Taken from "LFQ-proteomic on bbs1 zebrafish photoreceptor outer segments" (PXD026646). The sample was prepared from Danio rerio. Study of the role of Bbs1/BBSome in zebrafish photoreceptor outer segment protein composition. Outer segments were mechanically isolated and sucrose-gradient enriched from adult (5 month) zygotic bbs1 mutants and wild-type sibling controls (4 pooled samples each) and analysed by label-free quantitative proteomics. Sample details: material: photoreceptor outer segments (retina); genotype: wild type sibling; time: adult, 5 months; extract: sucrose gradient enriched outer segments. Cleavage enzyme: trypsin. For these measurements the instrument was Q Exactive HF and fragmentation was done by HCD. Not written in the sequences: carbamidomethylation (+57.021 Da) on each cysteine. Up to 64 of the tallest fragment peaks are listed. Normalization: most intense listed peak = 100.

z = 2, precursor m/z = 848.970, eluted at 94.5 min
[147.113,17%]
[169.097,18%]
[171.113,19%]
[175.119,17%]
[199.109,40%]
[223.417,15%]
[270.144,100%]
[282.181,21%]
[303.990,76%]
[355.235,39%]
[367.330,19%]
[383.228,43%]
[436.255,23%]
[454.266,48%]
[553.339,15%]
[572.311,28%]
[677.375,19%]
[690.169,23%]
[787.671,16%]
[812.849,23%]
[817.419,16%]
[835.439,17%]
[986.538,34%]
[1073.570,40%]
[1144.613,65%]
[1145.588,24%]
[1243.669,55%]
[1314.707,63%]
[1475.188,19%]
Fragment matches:
- 147.113: y1
- 572.311: y4
- 986.538: y8
- 1073.570: y9
- 1144.613: y10
- 1243.669: y11
- 1314.707: y12
- 199.109: b2
- 270.144: b3
- 383.228: b4
- 454.266: b5
- 553.339: b6
- 436.255: b5-H2O
- 171.113: a2
- 355.235: a4
- 169.097: internal-PA
- 282.181: internal-PAI
Peptide call: TPAIAVASGPFIYVYK, 99%
Modifications: none; Monoisotopic mass: 1695.9236 Da; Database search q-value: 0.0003; Protein: BBSome complex member BBS1 (bbs1, A4QP86); Organism: Danio rerio; Neutral mass: 1695.925 Da